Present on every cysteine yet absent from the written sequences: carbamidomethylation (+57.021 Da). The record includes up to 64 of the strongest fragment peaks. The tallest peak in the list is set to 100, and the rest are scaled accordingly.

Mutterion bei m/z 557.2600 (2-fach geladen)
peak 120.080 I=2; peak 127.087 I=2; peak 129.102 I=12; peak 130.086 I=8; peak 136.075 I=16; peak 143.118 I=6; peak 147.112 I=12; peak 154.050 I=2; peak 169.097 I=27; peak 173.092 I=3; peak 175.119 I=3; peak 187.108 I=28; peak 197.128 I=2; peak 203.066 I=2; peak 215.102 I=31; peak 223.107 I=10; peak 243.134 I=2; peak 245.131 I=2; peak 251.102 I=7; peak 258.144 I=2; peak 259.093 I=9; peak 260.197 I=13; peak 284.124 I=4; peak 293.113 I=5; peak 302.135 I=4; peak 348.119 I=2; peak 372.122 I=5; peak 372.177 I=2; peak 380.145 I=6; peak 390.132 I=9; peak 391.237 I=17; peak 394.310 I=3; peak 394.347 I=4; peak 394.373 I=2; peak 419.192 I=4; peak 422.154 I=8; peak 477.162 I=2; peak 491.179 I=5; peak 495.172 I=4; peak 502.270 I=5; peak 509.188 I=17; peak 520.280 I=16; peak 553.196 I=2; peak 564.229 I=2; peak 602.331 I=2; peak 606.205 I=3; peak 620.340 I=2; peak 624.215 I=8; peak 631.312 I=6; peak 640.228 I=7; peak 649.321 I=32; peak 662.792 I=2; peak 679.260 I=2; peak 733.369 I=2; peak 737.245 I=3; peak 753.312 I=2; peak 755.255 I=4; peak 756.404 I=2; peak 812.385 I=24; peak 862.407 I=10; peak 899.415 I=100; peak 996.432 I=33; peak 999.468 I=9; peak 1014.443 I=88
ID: VDSYEEMLK (high)
Modifications: none
Chemical formula: C48H76N10O18S
Precursor mass error: -0.5 ppm
Cleavages seen: 8 of 8
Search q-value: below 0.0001
Protein: peptidyl-tRNA hydrolase (G4VFP2)
Residues: 101-109
Neutral mass: 1112.505 Da
Peak labels:
peak 120.080 I=2 "none"; peak 127.087 I=2 "none"; peak 129.102 I=12 "y1-H2O"; peak 130.086 I=8 "y1-NH3"; peak 136.075 I=16 "immonium Y"; peak 143.118 I=6 "none"; peak 147.112 I=12 "y1"; peak 154.050 I=2 "none"; peak 169.097 I=27 "none"; peak 173.092 I=3 "none"; peak 175.119 I=3 "none"; peak 187.108 I=28 "a2"; peak 197.128 I=2 "none"; peak 203.066 I=2 "internal DS"; peak 215.102 I=31 "b2"; peak 223.107 I=10 "internal SY-CO"; peak 243.134 I=2 "none"; peak 245.131 I=2 "internal ML"; peak 251.102 I=7 "internal SY"; peak 258.144 I=2 "none"; peak 259.093 I=9 "internal EE"; peak 260.197 I=13 "y2"; peak 284.124 I=4 "b3-H2O"; peak 293.113 I=5 "internal YE"; peak 302.135 I=4 "b3"; peak 348.119 I=2 "none"; peak 372.122 I=5 "internal EEM-H2O"; peak 372.177 I=2 "none"; peak 380.145 I=6 "internal SYE"; peak 390.132 I=9 "internal EEM"; peak 391.237 I=17 "y3"; peak 394.310 I=3 "none"; peak 394.347 I=4 "none"; peak 394.373 I=2 "none"; peak 419.192 I=4 "none"; peak 422.154 I=8 "internal YEE"; peak 477.162 I=2 "none"; peak 491.179 I=5 "none"; peak 495.172 I=4 "internal DSYE"; peak 502.270 I=5 "y4-H2O"; peak 509.188 I=17 "internal SYEE"; peak 520.280 I=16 "y4"; peak 553.196 I=2 "internal YEEM"; peak 564.229 I=2 "none"; peak 602.331 I=2 "none"; peak 606.205 I=3 "none"; peak 620.340 I=2 "none"; peak 624.215 I=8 "none"; peak 631.312 I=6 "y5-H2O"; peak 640.228 I=7 "none"; peak 649.321 I=32 "y5"; peak 662.792 I=2 "none"; peak 679.260 I=2 "none"; peak 733.369 I=2 "none"; peak 737.245 I=3 "none"; peak 753.312 I=2 "none"; peak 755.255 I=4 "none"; peak 756.404 I=2 "none"; peak 812.385 I=24 "y6"; peak 862.407 I=10 "none"; peak 899.415 I=100 "y7"; peak 996.432 I=33 "y8-H2O"; peak 999.468 I=9 "none"; peak 1014.443 I=88 "y8"

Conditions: Organism: Schistosoma mansoni. Sample conditions: material: esophageal fragment of adult worm; time: adult, 45 days after mouse infection. Digestion of the proteins employed trypsin. The spectra were recorded on Q Exactive HF.